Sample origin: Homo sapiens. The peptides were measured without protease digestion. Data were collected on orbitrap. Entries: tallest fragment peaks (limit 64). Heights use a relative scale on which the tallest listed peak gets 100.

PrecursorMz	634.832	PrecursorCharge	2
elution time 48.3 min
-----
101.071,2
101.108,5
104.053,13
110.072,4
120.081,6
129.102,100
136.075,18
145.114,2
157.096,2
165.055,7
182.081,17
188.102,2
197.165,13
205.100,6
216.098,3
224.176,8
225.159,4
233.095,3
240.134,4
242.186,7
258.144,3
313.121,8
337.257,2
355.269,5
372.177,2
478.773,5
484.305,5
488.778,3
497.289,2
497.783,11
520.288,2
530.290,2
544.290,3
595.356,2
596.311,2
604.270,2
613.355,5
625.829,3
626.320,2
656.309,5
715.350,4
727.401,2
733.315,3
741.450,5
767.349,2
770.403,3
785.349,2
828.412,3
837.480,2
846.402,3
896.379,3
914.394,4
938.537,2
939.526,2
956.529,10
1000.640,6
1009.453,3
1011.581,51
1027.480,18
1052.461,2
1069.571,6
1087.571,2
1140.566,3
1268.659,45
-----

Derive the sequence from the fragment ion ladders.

A neutral mass of 1267.649 Da follows from the precursor at m/z 634.832 with charge 2+.

y ladder, read from the C-terminal end, beginning with water plus a proton (19.018):
y1 182.081: +163.063 = Y
y2 313.121: +131.040 = M
y 656.309: +343.188 = residues left unassigned
y 785.349: +129.040 = E
y 914.394: +129.045 = E
y 1027.480: +113.086 = L/I
y 1140.566: +113.086 = L/I
Subtracting the last y ion from MH+: 128.09 = K

b ions: N-terminus first, starting mass one proton (1.007):
b2 242.186: +241.179 = a gap, perhaps K + L/I
b3 355.269: +113.083 = L/I
b4 484.305: +129.036 = E
b5 613.355: +129.050 = E
b6 741.450: +128.095 = K
b8 956.529: +215.079 = a gap, perhaps N + T, or Q + S
b9 1087.571: +131.042 = M
MH+ minus water minus the last b ion: 163.08 = Y

These singly charged ions give only part of the sequence: KLLEEK{215.079}MY. Any L could be I.

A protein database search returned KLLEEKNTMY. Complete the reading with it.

NT accounts for the 215.079 gap (calc. 215.091).
Peptide mass: 1267.648 Da (calculated).

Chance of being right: 99%
Interpreted peaks: 101.108 [a1], 104.053 [imm M], 136.075 [imm Y], 182.081 [y1], 224.176 [b2-H2O], 225.159 [b2-NH3], 242.186 [b2], 313.121 [y2], 337.257 [b3-H2O], 355.269 [b3], 372.177 [internal LEE], 478.773 [b8^2+], 484.305 [b4], 544.290 [b9^2+], 595.356 [b5-H2O], 613.355 [b5], 625.829 [p-H2O^2+], 626.320 [p-NH3^2+], 656.309 [y5], 741.450 [b6], 767.349 [y6-H2O], 785.349 [y6], 837.480 [b7-H2O], 896.379 [y7-H2O], 914.394 [y7], 938.537 [b8-H2O], 939.526 [b8-NH3], 956.529 [b8], 1009.453 [y8-H2O], 1027.480 [y8], 1069.571 [b9-H2O], 1087.571 [b9], 1140.566 [y9], 1268.659 [p]